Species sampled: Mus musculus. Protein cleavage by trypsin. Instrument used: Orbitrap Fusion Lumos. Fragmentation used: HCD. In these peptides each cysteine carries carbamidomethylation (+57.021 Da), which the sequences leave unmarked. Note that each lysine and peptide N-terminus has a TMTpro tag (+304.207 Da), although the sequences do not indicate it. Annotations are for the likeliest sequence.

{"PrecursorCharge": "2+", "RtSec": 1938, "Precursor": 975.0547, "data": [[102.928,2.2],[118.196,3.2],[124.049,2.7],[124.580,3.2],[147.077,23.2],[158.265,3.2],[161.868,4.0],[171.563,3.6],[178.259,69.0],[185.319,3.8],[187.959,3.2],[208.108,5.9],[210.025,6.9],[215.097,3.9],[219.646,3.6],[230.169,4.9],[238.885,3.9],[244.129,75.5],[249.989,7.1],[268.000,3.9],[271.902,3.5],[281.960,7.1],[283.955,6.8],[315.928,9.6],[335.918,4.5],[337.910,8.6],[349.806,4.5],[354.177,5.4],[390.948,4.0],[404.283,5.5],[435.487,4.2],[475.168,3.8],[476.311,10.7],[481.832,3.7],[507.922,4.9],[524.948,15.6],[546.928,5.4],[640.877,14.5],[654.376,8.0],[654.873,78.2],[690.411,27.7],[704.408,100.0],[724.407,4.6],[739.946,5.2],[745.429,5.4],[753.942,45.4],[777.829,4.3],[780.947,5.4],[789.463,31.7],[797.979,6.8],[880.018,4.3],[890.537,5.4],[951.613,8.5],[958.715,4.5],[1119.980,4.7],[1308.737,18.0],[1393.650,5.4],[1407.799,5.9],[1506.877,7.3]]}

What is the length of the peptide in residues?
12 amino acid residues.

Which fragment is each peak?
y1 147.077, y2 244.129, b1 404.283, b3 951.613, b6 1308.737, b6²⁺ 654.873, b7 1407.799, b7²⁺ 704.408, b8 1506.877, b8²⁺ 753.942, b9²⁺ 789.463, y3-H2O 354.177, b8-NH3²⁺ 745.429, b9-NH3²⁺ 780.947

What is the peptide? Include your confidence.
1) VKDENNVVAQPQ - 99%